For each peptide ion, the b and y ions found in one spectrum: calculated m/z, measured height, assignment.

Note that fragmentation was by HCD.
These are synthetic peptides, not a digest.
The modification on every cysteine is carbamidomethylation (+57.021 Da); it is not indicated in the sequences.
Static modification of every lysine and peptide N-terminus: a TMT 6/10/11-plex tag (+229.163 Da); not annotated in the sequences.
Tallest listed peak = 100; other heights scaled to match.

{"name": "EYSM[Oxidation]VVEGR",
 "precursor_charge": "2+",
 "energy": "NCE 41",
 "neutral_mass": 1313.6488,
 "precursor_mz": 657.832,
 "peaks": {"175.119": [44, "y1"], "232.140": [100, "y2"], "359.213": [50, "b1"], "361.183": [9, "y3"], "460.251": [8, "y4"], "522.276": [23, "b2"], "559.320": [13, "y5"], "609.308": [35, "b3"], "756.344": [18, "b4"], "855.412": [7, "b5"], "954.480": [1, "b6"]}}

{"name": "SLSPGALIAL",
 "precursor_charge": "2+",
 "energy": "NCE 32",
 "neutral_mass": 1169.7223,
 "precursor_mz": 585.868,
 "peaks": {"132.102": [5, "y1"], "203.139": [12, "y2"], "316.223": [2, "y3"], "430.286": [3, "b2"], "517.318": [11, "b3"], "671.393": [14, "b5"], "742.430": [78, "b6"], "855.514": [100, "b7"], "968.598": [8, "b8"], "1039.635": [1, "b9"]}}

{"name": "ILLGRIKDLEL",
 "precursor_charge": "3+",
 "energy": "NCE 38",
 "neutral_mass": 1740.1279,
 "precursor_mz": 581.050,
 "peaks": {"132.102": [22, "y1"], "343.254": [78, "b1"], "391.776": [56, "b5++"], "558.353": [11, "y7++"], "569.422": [67, "b3"], "586.864": [22, "y8++"], "626.444": [22, "b4"], "643.406": [44, "y9++"], "684.461": [22, "b8++"], "699.948": [100, "y10++"], "805.524": [11, "b10++"], "846.513": [22, "y5"], "959.597": [11, "y6"]}}

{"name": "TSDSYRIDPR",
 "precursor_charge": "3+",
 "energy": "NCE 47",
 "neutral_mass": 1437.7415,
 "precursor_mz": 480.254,
 "peaks": {"175.119": [76, "y1"], "272.172": [100, "y2"], "331.218": [5, "b1"], "418.250": [3, "b2"], "470.240": [8, "b6++"], "533.277": [24, "b3"], "584.296": [2, "b8++"], "620.309": [12, "b4"], "783.372": [3, "b5"]}}

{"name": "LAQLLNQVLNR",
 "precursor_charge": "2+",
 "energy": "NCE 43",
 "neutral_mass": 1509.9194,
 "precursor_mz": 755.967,
 "peaks": {"175.119": [60, "y1"], "289.162": [13, "y2"], "343.254": [70, "b1"], "402.246": [14, "y3"], "414.291": [59, "b2"], "501.314": [13, "y4"], "542.350": [100, "b3"], "629.373": [11, "y5"], "655.434": [84, "b4"], "743.416": [15, "y6"], "768.518": [42, "b5"], "856.500": [19, "y7"], "882.561": [29, "b6"], "969.584": [14, "y8"], "1010.620": [19, "b7"], "1097.643": [13, "y9"], "1109.688": [4, "b8"], "1168.680": [31, "y10"]}}

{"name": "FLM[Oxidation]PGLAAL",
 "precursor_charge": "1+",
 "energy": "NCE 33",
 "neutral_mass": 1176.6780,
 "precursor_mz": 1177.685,
 "peaks": {"203.139": [1, "y2"], "377.239": [58, "b1"], "490.323": [100, "b2"], "541.334": [40, "y6"], "637.358": [71, "b3"], "688.370": [2, "y7"], "734.411": [1, "b4"], "791.432": [8, "b5"], "904.516": [15, "b6"], "975.553": [13, "b7"], "1046.591": [6, "b8"]}}